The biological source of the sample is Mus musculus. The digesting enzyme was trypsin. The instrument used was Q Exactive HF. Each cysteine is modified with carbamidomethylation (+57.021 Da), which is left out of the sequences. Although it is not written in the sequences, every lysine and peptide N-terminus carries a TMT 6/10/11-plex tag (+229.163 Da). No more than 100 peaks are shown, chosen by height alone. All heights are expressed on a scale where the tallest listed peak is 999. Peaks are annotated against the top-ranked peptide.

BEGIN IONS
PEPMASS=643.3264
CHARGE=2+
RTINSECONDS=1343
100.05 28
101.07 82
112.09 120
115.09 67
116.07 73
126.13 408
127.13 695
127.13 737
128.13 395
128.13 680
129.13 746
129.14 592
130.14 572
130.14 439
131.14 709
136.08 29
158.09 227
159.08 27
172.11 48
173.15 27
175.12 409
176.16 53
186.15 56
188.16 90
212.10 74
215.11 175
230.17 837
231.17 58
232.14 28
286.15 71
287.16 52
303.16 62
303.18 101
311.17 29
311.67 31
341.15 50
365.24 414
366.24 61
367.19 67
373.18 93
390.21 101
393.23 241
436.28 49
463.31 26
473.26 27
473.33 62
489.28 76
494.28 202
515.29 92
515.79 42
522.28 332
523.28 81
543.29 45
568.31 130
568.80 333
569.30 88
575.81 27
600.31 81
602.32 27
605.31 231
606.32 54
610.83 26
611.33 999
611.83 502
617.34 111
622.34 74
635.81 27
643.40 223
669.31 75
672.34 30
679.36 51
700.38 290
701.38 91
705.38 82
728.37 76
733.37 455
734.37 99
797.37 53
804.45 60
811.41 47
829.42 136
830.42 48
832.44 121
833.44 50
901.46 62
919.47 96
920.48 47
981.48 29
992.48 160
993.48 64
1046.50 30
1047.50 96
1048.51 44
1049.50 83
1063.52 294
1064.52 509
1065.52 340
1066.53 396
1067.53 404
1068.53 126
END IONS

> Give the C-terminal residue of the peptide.
Arginine, written R.

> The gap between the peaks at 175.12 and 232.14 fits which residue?
Gap: 57.02 | Match: glycine (G) | Residue mass: 57.02

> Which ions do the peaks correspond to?
101.07,imm(Q)
112.09,imm(R-NH3)
126.13,reporter ion
127.13,reporter ion
127.13,reporter ion
128.13,reporter ion
128.13,reporter ion
129.13,reporter ion
129.14,reporter ion
130.14,reporter ion
130.14,reporter ion
131.14,reporter ion
136.08,imm(Y)
158.09,y1-NH3
175.12,y1
215.11,y2-NH3
230.17,whole tag
231.17,whole tag iso1
232.14,y2
286.15,y3-NH3
303.18,y3
365.24,a1
366.24,a1 iso1
373.18,y4-NH3
390.21,y4
393.23,b1
489.28,y5
494.28,a2
522.28,b2
523.28,b2 iso1
600.31,y6-NH3
605.31,b3-CH4SO
606.32,b3-CH4SO iso1
611.33,parent-CH4SO++
611.83,parent-CH4SO++ iso1
617.34,y6
669.31,b3
700.38,y7-CH4SO
701.38,y7-CH4SO iso1
733.37,b4-CH4SO
734.37,b4-CH4SO iso1
797.37,b4
829.42,y8-CH4SO
830.42,y8-CH4SO iso1
832.44,b5-CH4SO
919.47,b6-CH4SO
920.48,b6-CH4SO iso1

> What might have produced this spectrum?
YEM(+15.99)QVSAGR
Conf.: 99%

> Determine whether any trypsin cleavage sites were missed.
Missed sites: 0.